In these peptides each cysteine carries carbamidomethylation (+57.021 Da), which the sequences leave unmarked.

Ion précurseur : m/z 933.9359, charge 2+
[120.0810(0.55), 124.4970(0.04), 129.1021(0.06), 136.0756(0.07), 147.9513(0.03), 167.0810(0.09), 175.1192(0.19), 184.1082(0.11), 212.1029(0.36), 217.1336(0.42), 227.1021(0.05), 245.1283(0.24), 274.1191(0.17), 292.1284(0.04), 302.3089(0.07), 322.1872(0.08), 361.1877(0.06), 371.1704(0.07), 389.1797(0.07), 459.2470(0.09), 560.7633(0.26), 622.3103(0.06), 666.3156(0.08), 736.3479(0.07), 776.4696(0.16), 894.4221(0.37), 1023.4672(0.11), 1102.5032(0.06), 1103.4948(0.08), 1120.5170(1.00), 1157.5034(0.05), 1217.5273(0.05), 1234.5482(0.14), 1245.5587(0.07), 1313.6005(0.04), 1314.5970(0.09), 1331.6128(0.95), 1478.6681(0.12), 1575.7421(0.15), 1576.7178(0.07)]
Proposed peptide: GSFPFPNPEGTNYHFR (0.90)
PTMs: none; Theoretical neutral mass: 1865.8485 Da; Mass error: +4.7 ppm; Share of listed intensity explained: 92%; Protein match: TRPM8 channel-associated factor 3 (Tcaf3, Q6QR59); Taxon: Mus musculus; Neutral mass: 1865.857 Da
Annotated peaks: 120.0810 immonium F, 136.0756 immonium Y, 175.1192 y1, 184.1082 internal PN-CO, 212.1029 internal PN, 217.1336 internal FP-CO, 227.1021 internal PE, 245.1283 internal FP, 274.1191 b3-H2O, 292.1284 b3, 322.1872 y2, 361.1877 a4, 371.1704 b4-H2O, 389.1797 b4, 459.2470 y3, 560.7633 y9^2, 622.3103 y4, 666.3156 y11^2, 736.3479 y5, 894.4221 y7, 1023.4672 y8, 1102.5032 y9-H2O, 1103.4948 y9-NH3, 1120.5170 y9, 1217.5273 y10-NH3, 1234.5482 y10, 1245.5587 b12, 1313.6005 y11-H2O, 1314.5970 y11-NH3, 1331.6128 y11, 1478.6681 y12, 1575.7421 y13

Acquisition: Species sampled: Mus musculus. Recorded for this sample: material: prostate; treatment: untreated; time: 8 weeks. Proteins were proteolysed with trypsin. Data were collected with HCD fragmentation on Q Exactive.